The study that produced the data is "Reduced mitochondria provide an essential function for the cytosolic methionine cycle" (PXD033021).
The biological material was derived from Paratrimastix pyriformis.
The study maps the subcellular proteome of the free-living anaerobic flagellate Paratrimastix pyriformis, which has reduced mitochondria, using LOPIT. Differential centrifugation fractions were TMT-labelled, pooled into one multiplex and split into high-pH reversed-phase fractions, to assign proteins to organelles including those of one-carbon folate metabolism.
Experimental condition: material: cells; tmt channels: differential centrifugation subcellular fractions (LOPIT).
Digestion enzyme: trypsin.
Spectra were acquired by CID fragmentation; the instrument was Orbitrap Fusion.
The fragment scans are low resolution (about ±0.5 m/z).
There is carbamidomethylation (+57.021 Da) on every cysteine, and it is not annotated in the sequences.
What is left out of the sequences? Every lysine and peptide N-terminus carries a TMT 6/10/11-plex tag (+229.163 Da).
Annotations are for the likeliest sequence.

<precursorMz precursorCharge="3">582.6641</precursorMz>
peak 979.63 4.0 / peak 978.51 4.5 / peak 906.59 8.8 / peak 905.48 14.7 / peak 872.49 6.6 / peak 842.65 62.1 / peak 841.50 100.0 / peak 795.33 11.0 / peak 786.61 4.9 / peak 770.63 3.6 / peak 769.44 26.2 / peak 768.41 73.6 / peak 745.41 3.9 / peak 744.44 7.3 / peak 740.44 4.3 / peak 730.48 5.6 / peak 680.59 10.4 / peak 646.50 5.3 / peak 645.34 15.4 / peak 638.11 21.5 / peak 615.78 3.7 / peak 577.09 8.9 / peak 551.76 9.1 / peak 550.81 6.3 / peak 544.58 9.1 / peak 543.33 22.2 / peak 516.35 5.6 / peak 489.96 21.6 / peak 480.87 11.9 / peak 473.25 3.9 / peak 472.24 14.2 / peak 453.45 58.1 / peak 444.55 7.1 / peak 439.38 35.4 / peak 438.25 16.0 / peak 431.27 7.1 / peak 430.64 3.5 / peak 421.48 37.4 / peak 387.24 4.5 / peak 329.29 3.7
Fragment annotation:
* 387.24 = y_3
* 516.35 = y_4
* 645.34 = y_5
* 744.44 = y_6
* 841.50 = y_7
* 421.48 = y_7^2
* 978.51 = y_8
* 489.96 = y_8^2
* 638.11 = y_11^2
* 472.24 = b_2
* 543.33 = b_3
* 768.41 = b_5
* 905.48 = b_6
* 453.45 = b_6^2
* 551.76 = b_8^2
* 615.78 = b_9^2
* 680.59 = b_10^2
* 786.61 = b_12^2
* 480.87 = y_8-H2O^2
* 740.44 = a_5
* 473.25 = b_2 13C
* 646.50 = y_5 13C
* 745.41 = y_6 13C
* 769.44 = b_5 13C
* 842.65 = y_7 13C
* 906.59 = b_6 13C
Proposed peptide: LEAPQHPVEEVIR (near certain)
Modifications: only the fixed ones
Monoisotopic mass: 1744.9675 Da
Precursor error: +1.7 ppm
Bonds covered: 9 of 12
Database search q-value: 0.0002
Measured neutral mass: 1744.970 Da